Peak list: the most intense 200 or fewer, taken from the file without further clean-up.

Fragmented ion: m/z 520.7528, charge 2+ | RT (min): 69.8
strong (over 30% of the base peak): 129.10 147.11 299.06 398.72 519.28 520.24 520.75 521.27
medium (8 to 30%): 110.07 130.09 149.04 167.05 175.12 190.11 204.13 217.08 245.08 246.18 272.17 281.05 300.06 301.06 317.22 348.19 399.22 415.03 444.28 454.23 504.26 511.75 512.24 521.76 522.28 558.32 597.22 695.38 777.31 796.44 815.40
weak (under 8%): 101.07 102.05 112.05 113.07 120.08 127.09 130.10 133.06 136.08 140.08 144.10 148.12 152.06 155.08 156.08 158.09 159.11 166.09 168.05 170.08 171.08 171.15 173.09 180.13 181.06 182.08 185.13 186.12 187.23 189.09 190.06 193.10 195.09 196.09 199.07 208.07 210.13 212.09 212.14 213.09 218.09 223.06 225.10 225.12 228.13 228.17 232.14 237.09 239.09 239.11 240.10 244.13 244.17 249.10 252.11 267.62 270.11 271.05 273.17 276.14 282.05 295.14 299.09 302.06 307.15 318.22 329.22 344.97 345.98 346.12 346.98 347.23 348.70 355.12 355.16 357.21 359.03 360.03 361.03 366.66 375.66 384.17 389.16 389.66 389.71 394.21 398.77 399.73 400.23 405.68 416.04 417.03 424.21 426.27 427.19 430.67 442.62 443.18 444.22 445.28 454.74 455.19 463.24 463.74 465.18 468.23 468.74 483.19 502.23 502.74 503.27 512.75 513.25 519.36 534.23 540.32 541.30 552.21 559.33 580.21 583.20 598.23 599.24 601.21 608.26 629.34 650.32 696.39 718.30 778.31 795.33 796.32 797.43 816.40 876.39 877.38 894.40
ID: N[+0.9840]ETHNPTVK (confidence 99%)
Molecular formula: C43H69N13O17
Theoretical neutral mass: 1039.4934 Da
Precursor error: -2.3 ppm
Backbone bonds with an ion: 8 of 8
Protein: Hepatocyte growth factor receptor (MET, P08581)
Protein positions: 1171-1179
Precursor neutral mass: 1039.491 Da
Peak identities: [(102.05, "imm E"), (110.07, "imm H"), (129.10, "y1-H2O"), (130.09, "y1-NH3"), (130.10, "y1-H2O 13C"), (147.11, "y1"), (148.12, "y1 13C"), (217.08, "a2"), (218.09, "a2 13C"), (228.17, "y2-H2O"), (239.11, "TH internal"), (245.08, "b2"), (246.18, "y2"), (252.11, "HN internal"), (329.22, "y3-H2O"), (346.12, "b3"), (347.23, "y3"), (348.19, "y6++"), (348.70, "y6++ 13C"), (389.16, "b7-H2O++"), (389.66, "b7-H2O++ 13C"), (389.71, "y7-H2O++"), (398.72, "y7++"), (399.22, "y7++ 13C"), (426.27, "y4-H2O"), (444.28, "y4"), (445.28, "y4 13C"), (454.23, "y8-H2O++"), (454.74, "y8-H2O++ 13C"), (455.19, "a4"), (463.24, "y8++"), (463.74, "y8++ 13C"), (483.19, "b4"), (511.75, "precursor-H2O++"), (512.24, "precursor-H2O++ 13C"), (512.75, "precursor-H2O++ 13C2"), (513.25, "precursor-H2O++ 13C3"), (520.75, "precursor++"), (540.32, "y5-H2O"), (558.32, "y5"), (559.33, "y5 13C"), (597.22, "b5"), (598.23, "b5 13C"), (599.24, "b5 13C2"), (695.38, "y6"), (777.31, "b7-H2O"), (795.33, "b7"), (796.44, "y7"), (797.43, "y7 13C"), (876.39, "b8-H2O")]

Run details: Source organism: Homo sapiens. Experimental condition: extract: multidrug inhibitor bead kinase enrichment; method: 2 m monolithic silica-C18 column, Q Exactive. The digest was prepared with trypsin. Fragmentation technique: HCD.